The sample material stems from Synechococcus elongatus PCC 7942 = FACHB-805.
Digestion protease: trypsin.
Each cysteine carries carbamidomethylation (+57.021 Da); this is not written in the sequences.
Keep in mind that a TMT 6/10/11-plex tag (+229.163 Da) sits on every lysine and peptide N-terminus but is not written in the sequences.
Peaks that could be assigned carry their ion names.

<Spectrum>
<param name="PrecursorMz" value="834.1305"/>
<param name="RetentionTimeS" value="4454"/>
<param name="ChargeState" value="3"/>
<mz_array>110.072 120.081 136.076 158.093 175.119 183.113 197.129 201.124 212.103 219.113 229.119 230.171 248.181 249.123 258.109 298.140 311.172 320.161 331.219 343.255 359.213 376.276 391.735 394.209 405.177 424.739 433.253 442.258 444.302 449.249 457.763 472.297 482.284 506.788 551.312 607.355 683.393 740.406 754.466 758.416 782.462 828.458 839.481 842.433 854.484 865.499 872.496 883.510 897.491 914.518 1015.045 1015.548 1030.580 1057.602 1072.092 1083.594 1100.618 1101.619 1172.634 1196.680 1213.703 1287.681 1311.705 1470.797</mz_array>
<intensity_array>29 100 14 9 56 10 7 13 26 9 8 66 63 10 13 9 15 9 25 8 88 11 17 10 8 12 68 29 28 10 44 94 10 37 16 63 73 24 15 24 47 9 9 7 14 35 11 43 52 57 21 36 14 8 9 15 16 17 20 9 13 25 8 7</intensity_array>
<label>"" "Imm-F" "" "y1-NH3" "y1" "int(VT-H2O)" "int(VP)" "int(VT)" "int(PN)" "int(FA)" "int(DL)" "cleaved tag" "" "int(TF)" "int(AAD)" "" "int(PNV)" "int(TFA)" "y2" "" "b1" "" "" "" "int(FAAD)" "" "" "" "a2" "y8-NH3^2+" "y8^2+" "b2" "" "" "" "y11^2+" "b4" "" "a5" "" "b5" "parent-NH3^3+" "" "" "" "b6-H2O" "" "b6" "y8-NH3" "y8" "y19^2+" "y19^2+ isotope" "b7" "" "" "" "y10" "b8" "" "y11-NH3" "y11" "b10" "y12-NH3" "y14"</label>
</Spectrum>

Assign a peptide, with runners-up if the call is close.
EIPNVTFAADLSVPTINTGRR
Probability: 99%
Not ruled out: -

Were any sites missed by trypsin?
The peptide has 1, after R20.

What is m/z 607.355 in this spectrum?
m/z 607.355: y11^2+, the last 11 residues (LSVPTINTGRR), charge 2+.

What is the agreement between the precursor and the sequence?
theoretical_mz=834.1289; error=+1.9 ppm.